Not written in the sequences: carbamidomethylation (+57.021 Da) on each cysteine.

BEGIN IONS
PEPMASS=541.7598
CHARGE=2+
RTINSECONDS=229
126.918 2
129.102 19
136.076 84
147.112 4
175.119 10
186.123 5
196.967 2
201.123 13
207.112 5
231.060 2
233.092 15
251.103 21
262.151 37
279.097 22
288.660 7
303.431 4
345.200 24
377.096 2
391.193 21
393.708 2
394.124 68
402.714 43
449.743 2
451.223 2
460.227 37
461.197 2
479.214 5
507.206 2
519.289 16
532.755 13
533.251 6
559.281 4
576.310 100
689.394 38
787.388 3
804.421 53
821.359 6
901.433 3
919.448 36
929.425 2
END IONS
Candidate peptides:
1) YDDLGKESR, almost certain
PTMs: none | Cleavages seen: 8 of 8 | Organism: Stylophora pistillata | Order not fixed by the main ion series: none
Fragment ions: 136.08 is immonium Y, 175.12 is y1, 186.12 is internal GK, 231.06 is internal DD, 251.10 is a2, 262.15 is y2, 279.10 is b2, 288.66 is y5²⁺, 345.20 is y6²⁺, 391.19 is y3, 393.71 is y7-H2O²⁺, 394.12 is b3, 402.71 is y7²⁺, 451.22 is y8-H2O²⁺, 460.23 is y8²⁺, 479.21 is a4, 507.21 is b4, 519.29 is y4, 532.76 is precursor-H2O²⁺, 533.25 is precursor-NH3²⁺, 559.28 is y5-NH3, 576.31 is y5, 689.39 is y6, 787.39 is y7-NH3, 804.42 is y7, 821.36 is b7, 901.43 is y8-H2O, 919.45 is y8

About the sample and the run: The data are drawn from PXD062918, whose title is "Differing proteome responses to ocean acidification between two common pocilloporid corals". Origin (species): Stylophora pistillata. The study asks how two pocilloporid corals, Stylophora pistillata and Pocillopora damicornis, adjust their proteomes to ocean acidification. Colonies were kept for about two months in seawater at control (~480 ppm), moderate (~940 ppm) or high (~2800 ppm) pCO2, and whole-body tissue was analysed by label-free quantitative proteomics with three or more replicates per species and treatment. Sample details: material: whole body tissue; treatment: seawater pCO2 ~940 ppm; time: 62 days; medium: seawater at 28 C; method: Q Exactive HF, label-free. The enzyme used for digestion was trypsin. For these spectra the fragmentation method was HCD.